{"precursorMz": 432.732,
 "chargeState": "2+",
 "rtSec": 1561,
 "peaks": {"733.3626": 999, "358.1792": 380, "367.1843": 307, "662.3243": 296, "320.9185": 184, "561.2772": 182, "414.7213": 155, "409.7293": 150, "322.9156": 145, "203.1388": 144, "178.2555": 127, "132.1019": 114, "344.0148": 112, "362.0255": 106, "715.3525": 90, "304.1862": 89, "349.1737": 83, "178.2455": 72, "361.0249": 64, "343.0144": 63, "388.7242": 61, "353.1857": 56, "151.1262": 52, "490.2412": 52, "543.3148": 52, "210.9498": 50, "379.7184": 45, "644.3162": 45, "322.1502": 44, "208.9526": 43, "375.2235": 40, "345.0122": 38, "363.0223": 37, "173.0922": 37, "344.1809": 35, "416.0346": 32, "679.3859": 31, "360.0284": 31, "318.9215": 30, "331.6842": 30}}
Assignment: SPHPAATAL - high
Elemental formula: C38H61N11O12 | Theoretical neutral mass: 863.4501 Da | Protein: Lysophospholipid acyltransferase LPCAT4 (LPCAT4, Q643R3) | Residues: 443-451
Labelled peaks: 132.1019: y1 +L; 203.1388: y2 +A; 304.1862: y3 +T; 375.2235: y4 +A; 543.3148: y6 +PA; 322.1502: b3 +SPH; 490.2412: b5 +PA; 561.2772: b6 +A; 662.3243: b7 +T; 733.3626: b8 +A; 367.1843: b8 2+; 331.6842: y7-H2O 2+; 644.3162: b7-H2O; 715.3525: b8-H2O; 358.1792: b8-H2O 2+; 173.0922: int AT

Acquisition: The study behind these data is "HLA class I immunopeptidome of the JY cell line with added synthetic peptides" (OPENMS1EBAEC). The sample was sourced from Homo sapiens. Sample conditions: strain: JY cell line. No protease step here; the peptides were measured undigested. Spectra were acquired by CID fragmentation.